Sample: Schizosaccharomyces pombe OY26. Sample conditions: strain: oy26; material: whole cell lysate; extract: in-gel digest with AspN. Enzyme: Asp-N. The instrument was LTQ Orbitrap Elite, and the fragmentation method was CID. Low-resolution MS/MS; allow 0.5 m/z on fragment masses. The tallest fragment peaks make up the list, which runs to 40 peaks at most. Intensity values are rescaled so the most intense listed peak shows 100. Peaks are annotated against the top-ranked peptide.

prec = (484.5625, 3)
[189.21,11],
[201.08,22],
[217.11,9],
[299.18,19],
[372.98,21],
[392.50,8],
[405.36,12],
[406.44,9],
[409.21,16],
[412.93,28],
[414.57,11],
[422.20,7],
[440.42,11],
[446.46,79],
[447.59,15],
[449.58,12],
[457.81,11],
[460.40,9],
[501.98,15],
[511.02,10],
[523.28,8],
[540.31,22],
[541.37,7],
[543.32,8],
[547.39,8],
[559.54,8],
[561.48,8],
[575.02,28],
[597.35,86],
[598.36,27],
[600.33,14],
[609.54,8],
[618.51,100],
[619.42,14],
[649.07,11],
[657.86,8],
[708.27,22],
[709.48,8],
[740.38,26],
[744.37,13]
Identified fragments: y3 409.21; y4 540.31; y5 597.35; y5++ 299.18; y6 744.37; y6++ 372.98; y7++ 446.46; y8++ 511.02; y9++ 575.02; y10++ 618.51; b2 217.11; b6 708.27; b10++ 600.33; b11++ 649.07; y4-NH3 523.28; y10-H2O++ 609.54; b5-H2O 543.32; y4 isotope 541.37; y5 isotope 598.36
Proposed peptides:
1) DTSKEFFGMRPH (confidence 99%)
Elemental formula: C64H94N18O19S
Precursor error: -0.5 ppm
Intensity explained: 66%
Source protein: Imidazole glycerol phosphate synthase hisHF (his4, O94303)
Protein's organism: Schizosaccharomyces pombe
Measured neutral mass: 1450.666 Da
Order not fixed by the main ion series: D1-T2